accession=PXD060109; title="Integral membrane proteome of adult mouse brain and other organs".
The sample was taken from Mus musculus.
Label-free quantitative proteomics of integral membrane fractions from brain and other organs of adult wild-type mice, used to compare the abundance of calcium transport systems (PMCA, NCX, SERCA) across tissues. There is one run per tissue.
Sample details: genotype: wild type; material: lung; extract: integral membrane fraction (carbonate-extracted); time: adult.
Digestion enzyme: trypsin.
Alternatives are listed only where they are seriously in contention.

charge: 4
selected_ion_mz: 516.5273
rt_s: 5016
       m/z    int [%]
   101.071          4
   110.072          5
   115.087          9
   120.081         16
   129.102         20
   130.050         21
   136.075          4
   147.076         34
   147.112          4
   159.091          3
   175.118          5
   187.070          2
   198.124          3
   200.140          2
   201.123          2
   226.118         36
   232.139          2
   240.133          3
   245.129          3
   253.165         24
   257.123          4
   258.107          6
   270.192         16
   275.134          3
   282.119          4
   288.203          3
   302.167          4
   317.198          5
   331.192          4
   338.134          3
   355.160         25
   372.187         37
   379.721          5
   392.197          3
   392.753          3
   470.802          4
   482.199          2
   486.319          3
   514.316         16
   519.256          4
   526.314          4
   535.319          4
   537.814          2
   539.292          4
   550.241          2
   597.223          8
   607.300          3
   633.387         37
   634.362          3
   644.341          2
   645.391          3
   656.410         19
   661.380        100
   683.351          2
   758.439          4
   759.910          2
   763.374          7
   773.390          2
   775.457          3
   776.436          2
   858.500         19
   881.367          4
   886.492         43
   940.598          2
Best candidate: SH[+57.0215]AEDLGNLEGVKPAVLTR
Chance of being right: 20%
Next best: [+57.0215]-SHAEDLGNLEGVKPAVLTR (20%); something unlisted (60%)
The peaks do not settle the modification site.
Peaks accounted for, assuming the first:
m/z 110.072: immonium H
m/z 175.118: y1
m/z 282.119: b2
m/z 392.753: y7++
m/z 470.802: y9++
m/z 482.199: b4
m/z 526.314: y10-H2O++
m/z 535.319: y10++
m/z 597.223: b5
m/z 656.410: y6
m/z 881.367: b8
m/z 940.598: y9